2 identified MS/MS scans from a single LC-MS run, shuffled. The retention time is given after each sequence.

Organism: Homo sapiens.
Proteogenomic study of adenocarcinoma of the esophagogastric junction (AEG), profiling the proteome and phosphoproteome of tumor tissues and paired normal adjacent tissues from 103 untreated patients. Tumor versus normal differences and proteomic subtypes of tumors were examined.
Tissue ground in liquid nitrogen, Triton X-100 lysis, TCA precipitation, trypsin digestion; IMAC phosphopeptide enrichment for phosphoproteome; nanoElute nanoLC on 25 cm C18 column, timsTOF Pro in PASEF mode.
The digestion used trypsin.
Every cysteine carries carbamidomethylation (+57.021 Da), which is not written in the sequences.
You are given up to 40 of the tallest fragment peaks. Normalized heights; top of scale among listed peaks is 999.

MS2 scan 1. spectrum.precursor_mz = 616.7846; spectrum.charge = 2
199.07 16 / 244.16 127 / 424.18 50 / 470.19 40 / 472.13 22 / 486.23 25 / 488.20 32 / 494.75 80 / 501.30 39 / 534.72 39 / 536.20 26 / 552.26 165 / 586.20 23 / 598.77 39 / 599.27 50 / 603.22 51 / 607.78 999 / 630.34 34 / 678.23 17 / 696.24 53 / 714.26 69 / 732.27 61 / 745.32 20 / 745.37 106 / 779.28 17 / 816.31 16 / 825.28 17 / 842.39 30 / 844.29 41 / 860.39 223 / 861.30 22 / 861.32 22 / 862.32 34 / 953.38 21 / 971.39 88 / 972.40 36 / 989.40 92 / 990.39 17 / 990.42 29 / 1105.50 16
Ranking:
1. EDKDDEEKPK 0.99
Labelled peaks:
244.16  y2+
501.30  y4+
630.34  y5+
745.37  y6+
860.39  y7+
494.75  y8++
552.26  y9++
488.20  b4+
603.22  b5+
732.27  b6+
861.32  b7+
989.40  b8+
842.39  y7-H2O+
486.23  y8-NH3++
470.19  b4-H2O+
586.20  b5-NH3+
714.26  b6-H2O+
844.29  b7-NH3+
971.39  b8-H2O+
534.72  b9-H2O++
607.78  prec-H2O++
Eluted at 15.3 min

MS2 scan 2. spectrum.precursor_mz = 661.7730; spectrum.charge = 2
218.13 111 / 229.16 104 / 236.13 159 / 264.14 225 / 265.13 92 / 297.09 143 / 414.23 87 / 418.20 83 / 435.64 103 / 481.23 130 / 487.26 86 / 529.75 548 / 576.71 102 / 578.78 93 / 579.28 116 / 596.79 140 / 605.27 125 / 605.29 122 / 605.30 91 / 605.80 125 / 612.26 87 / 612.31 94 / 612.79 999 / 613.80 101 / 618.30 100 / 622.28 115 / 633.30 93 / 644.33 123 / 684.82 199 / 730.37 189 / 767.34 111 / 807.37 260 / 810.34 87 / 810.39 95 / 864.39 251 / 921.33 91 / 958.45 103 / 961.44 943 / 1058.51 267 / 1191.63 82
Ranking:
1. S(+79.97)PPPPFSDWGR 0.99
Labelled peaks:
767.34  y6+
864.39  y7+
961.44  y8+
481.23  y8++
1058.51  y9+
529.75  y9++
264.14  b3-H3PO4+
605.30  b6-H3PO4+
807.37  b8-H3PO4+
612.79  prec-H3PO4++
Eluted at 50.8 min